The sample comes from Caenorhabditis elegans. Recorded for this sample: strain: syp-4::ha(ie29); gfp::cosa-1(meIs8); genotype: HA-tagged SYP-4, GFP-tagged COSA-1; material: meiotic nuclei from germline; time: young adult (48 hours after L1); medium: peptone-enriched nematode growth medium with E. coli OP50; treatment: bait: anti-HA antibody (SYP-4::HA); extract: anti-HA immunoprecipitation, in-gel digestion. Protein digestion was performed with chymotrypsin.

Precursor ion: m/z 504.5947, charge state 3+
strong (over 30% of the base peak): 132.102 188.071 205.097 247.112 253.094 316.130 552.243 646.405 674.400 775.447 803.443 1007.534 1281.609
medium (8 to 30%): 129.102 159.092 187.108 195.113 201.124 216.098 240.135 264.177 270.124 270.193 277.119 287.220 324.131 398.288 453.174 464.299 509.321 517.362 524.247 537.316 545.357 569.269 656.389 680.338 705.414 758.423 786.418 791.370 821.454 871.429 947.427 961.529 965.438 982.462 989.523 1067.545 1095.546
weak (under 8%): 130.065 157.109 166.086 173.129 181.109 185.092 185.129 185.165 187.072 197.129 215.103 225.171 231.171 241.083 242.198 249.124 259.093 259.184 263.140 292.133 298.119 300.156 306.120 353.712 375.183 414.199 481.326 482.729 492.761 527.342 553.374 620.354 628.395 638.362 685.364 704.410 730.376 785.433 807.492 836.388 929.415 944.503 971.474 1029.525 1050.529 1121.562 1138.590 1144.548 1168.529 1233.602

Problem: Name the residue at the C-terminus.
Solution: Leucine or isoleucine, written L/I.

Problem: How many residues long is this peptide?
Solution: Peptide length = 14 residues.

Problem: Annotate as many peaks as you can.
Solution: 132.10 [y1+], 231.17 [y2+], 253.09 [b2+], 306.12 [b3-H2O+], 324.13 [b3+], 375.18 [b7-H2O++], 453.17 [b4+], 482.73 [b9-H2O++], 524.25 [a5+], 552.24 [b5+], 680.34 [b6+], 836.39 [b8-H2O+], 965.44 [b9-NH3+], 982.46 [b9+], 1067.55 [a10+], 1095.55 [b10+], 1281.61 [b12+]

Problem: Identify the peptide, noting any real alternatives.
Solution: HDAEVKSSQIADVL
Probability: 99%
Close rivals: none close

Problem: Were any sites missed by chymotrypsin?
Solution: Missed sites: 0.

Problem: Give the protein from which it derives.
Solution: Heat shock protein hsp-6 (hsp-6, P11141), residues 350 to 363.

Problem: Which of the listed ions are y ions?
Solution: y1 and y2.